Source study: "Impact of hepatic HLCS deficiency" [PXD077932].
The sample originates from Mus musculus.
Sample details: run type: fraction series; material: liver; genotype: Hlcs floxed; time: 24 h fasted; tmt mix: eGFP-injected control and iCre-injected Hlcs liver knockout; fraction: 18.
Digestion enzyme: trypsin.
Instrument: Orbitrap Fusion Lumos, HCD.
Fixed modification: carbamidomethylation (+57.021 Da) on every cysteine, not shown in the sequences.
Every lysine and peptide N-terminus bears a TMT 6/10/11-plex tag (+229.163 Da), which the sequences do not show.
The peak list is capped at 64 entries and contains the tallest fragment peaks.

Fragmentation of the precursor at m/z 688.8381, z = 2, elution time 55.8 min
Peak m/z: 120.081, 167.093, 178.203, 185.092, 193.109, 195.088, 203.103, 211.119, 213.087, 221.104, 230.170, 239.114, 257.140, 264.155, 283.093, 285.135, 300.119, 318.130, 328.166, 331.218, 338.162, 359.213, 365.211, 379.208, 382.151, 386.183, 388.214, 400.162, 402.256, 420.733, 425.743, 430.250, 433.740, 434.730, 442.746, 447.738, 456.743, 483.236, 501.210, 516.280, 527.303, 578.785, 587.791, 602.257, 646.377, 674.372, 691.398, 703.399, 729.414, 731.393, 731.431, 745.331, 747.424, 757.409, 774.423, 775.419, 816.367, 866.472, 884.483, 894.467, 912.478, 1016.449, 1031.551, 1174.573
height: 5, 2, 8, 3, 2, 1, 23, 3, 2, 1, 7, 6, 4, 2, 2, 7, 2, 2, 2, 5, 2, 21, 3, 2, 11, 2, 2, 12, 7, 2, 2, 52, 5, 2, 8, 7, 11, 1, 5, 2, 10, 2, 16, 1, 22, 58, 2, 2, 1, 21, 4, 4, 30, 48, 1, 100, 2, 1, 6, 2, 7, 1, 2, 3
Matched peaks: 775.42 -> b5 | 674.37 -> b4 | 430.25 -> b2 | 757.41 -> b5-H2O | 747.42 -> a5 | 203.10 -> y2 | 646.38 -> a4 | 359.21 -> b1 | 587.79 -> b8(2+) | 400.16 -> internal HFD | 456.74 -> b6(2+) | 527.30 -> b3 | 402.26 -> a2 | 230.17 -> intact tag | 447.74 -> b6-H2O(2+) | 912.48 -> b6 | 285.14 -> internal HF | 884.48 -> a6 | 239.11 -> internal TH | 331.22 -> a1 | 501.21 -> internal THFD | 120.08 -> imm F | 257.14 -> internal HF-CO | 745.33 -> internal PFTHFD | 185.09 -> y2-H2O | 211.12 -> internal TH-CO | 1174.57 -> b8 | 578.79 -> b8-H2O(2+) | 386.18 -> internal FTH | 213.09 -> internal DP | 318.13 -> y3 | 894.47 -> b6-H2O | 300.12 -> y3-H2O | 221.10 -> internal TH-H2O | 483.24 -> internal PFTH | 602.26 -> y5
Hits:
- EAPFTHFDPS (very strong)
PTMs: only the fixed ones
Formula: C61[13C]4H90N13[15N]O19
Error: +0.4 ppm
Bonds covered: 8 of 9
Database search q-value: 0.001
From protein: Carbonic anhydrase 3 (Ca3, P16015)
Species: Mus musculus
Observed mass: 1375.662 Da
Residues whose order the peaks leave open: P9-S10